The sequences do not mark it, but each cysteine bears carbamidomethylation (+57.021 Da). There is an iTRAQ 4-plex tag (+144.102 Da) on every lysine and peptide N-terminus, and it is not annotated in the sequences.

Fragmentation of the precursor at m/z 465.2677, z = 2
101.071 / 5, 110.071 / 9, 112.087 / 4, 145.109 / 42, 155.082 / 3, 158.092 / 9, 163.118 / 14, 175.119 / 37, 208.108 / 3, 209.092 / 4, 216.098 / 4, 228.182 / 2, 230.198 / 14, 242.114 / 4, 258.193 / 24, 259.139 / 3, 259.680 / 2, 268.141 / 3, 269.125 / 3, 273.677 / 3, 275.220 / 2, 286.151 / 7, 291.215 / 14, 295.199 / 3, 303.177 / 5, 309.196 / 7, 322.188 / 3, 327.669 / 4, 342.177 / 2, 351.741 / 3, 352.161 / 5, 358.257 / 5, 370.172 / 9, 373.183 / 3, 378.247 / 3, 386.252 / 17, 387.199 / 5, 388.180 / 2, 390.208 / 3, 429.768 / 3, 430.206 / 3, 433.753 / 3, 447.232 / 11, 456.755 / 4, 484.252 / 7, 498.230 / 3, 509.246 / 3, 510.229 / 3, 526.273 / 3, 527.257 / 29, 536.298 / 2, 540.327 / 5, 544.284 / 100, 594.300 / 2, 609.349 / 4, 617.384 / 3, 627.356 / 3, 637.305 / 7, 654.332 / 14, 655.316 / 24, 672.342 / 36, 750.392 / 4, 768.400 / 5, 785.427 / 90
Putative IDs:
#1 LQPGSQR (confidence 0.75)
Observed mass: 928.521 Da
Matched peaks:
ion	m/z
y1	175.12
y2	303.18
y3	390.21
y4	447.23
y5	544.28
y6	672.34
b1	258.19
b2	386.25
b4	540.33
b5	627.36
y1-NH3	158.09
y2-NH3	286.15
y3-NH3	373.18
y4-NH3	430.21
y5-H2O	526.27
y5-NH3	527.26
y6-H2O	654.33
y6-NH3	655.32
y6-H2O^2	327.67
b5-H2O	609.35
a1	230.20
a2	358.26
prec-NH3^2	456.76
int PG	155.08
int SQ	216.10
int PGS	242.11
int QPGS	370.17
immonium Q	101.07
immonium R-NH3	112.09
cleaved tag	145.11

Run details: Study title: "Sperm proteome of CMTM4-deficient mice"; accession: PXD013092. organism=Mus musculus. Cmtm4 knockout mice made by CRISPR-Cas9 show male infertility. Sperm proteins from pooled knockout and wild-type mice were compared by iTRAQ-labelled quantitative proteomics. Experimental condition: material: sperm; itraq mix: Cmtm4 knockout and wild type. The proteins had been digested by trypsin. Which instrument? Q Exactive.